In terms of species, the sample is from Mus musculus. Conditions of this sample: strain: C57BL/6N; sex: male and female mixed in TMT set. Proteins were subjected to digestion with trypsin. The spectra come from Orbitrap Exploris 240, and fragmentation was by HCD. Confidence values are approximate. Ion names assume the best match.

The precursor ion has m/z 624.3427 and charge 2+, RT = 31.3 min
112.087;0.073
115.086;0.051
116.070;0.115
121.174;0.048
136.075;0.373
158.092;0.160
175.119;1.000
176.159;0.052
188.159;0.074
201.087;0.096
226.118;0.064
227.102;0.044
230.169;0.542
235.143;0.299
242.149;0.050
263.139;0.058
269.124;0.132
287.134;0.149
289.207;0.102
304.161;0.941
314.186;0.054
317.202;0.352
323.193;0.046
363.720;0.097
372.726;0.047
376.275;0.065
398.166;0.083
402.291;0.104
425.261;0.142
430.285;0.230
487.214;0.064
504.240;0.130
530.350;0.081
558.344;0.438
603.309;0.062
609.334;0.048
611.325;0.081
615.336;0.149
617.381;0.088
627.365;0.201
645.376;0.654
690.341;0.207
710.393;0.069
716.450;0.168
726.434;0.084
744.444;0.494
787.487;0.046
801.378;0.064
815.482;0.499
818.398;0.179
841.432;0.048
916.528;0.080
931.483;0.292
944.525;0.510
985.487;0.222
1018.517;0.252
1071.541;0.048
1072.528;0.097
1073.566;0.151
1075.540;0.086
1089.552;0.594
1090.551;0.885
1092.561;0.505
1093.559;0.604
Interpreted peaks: 175.119 is y1+ +R | 304.161 is y2+ +E | 504.240 is y4+ +AE | 603.309 is y5+ +V | 690.341 is y6+ +S | 818.398 is y7+ +Q | 931.483 is y8+ +L | 317.202 is b1+ +[TMT6plex]-S | 430.285 is b2+ +L | 558.344 is b3+ +Q | 645.376 is b4+ +S | 744.444 is b5+ +V | 815.482 is b6+ +A | 944.525 is b7+ +E | 1073.566 is b8+ +E | 158.092 is y1-NH3+ | 287.134 is y2-NH3+ | 487.214 is y4-NH3+ | 801.378 is y7-NH3+ | 627.365 is b4-H2O+ | 726.434 is b5-H2O+ | 289.207 is a1+ | 402.291 is a2+ | 530.350 is a3+ | 617.381 is a4+ | 716.450 is a5+ | 787.487 is a6+ | 916.528 is a7+ | 615.336 is precursor-H2O++ | 201.087 is internal AE | 242.149 is internal LQ | 112.087 is imm. R-NH3 | 230.169 is tag ion
Candidate sequences:
1) [TMT6plex]-SLQSVAEER (secure, 99%)
Monoisotopic mass: 1246.6720 Da; Precursor error: -0.9 ppm; Share of listed intensity explained: 61%; Backbone bonds with an ion: 8 of 8; Source protein: Large ribosomal subunit protein eL15 (Rpl15, Q9CZM2); Observed mass: 1246.671 Da; Order taken from the database: none